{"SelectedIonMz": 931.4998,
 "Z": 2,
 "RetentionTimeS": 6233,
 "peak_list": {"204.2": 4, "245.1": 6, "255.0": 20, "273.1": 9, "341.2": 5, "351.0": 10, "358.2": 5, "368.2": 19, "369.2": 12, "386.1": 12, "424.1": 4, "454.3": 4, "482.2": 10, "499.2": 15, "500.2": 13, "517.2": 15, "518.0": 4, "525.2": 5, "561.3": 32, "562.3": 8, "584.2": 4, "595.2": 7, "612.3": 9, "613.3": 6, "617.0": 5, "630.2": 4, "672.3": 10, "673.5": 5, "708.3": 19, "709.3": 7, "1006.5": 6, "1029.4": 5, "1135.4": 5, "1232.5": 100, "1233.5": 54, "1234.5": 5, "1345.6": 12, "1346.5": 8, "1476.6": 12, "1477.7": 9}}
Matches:
1. NGTIMIPENAIFPLFGK (confidence 99%)
Modifications: none
Formula: C87H136N20O23S
Theoretical neutral mass: 1860.9808 Da
Error: +2.3 ppm
Matched intensity: 80%
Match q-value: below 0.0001
Species: Filifactor alocis
Measured neutral mass: 1860.985 Da
Order taken from the database: N1-T3, N9-I11, P13-L14, G16-K17
Fragment annotation:
| m/z | ion |
|---|---|
| 204.2 | y2 |
| 245.1 | a3 |
| 255.0 | b3-H2O |
| 273.1 | b3 |
| 351.0 | y3 |
| 358.2 | a4 |
| 368.2 | b4-H2O |
| 386.1 | b4 |
| 499.2 | b5-H2O |
| 517.2 | b5 |
| 518.0 | b5 isotope |
| 561.3 | y5 |
| 562.3 | y5 isotope |
| 612.3 | b6-H2O |
| 617.0 | y11²⁺ |
| 630.2 | b6 |
| 708.3 | y6 |
| 1006.5 | y9 |
| 1135.4 | y10 |
| 1232.5 | y11 |
| 1233.5 | y11 isotope |
| 1345.6 | y12 |
| 1346.5 | y12 isotope |
| 1476.6 | y13 |
| 1477.7 | y13 isotope |

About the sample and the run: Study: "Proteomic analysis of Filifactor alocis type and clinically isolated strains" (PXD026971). Taxonomy: Filifactor alocis. Cleavage enzyme: trypsin. The spectra come from Orbitrap Fusion, and fragmentation was by HCD. Fragments were measured at unit resolution, so match them within 0.5 m/z.